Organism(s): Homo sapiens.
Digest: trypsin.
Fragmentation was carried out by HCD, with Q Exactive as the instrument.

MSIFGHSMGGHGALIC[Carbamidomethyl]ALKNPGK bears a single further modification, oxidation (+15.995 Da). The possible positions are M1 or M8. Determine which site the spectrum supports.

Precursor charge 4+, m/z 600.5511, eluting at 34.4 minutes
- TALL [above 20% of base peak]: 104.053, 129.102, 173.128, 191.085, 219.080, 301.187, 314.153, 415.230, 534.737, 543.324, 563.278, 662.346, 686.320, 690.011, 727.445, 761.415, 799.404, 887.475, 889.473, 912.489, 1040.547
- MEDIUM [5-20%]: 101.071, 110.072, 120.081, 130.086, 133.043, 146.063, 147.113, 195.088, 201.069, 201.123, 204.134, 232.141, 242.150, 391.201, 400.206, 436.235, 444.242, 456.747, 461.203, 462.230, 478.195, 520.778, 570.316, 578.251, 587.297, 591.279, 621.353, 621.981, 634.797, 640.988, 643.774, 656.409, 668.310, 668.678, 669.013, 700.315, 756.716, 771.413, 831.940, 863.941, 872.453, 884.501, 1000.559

M8 is the modified position, so the peptide reads MSIFGHSM[Oxidation]GGHGALIC[Carbamidomethyl]ALKNPGK. M8 accounts for b2 at 219.080, y20+++ at 690.011 and y22+++ at 756.716, which M1 cannot do.

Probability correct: 0.99
Fragment annotation: imm(M) 104.05 | imm(H) 110.07 | imm(F) 120.08 | y1-H2O 129.10 | y1-NH3 130.09 | imm(C(cam)) 133.04 | y1 147.11 | a2 191.09 | b2-H2O 201.07 | y2 204.13 | b2 219.08 | int. GAL 242.15 | y3 301.19 | b3-H2O 314.15 | y4 415.23 | y8++ 444.24 | y5 543.32 | y12++ 621.35 | y18+++ 621.98 | y19+++ 640.99 | b13++ 643.77 | y6 656.41 | y20+++ 690.01 | b14++ 700.32 | y7 727.45 | y22+++ 756.72 | y17-CH4SO++ 831.94 | y17++ 863.94 | y8 887.48 | y9 1000.56
Apparently also in the isolation window: NRPSSGSLIQVVTTEGR [z=3] - y2 232.14 | y4 462.23 | y5 563.28 | y6 662.35 | b7 686.32 | y7 761.42 | b8 799.40 | y8 889.47 | b9 912.49 | b10 1040.55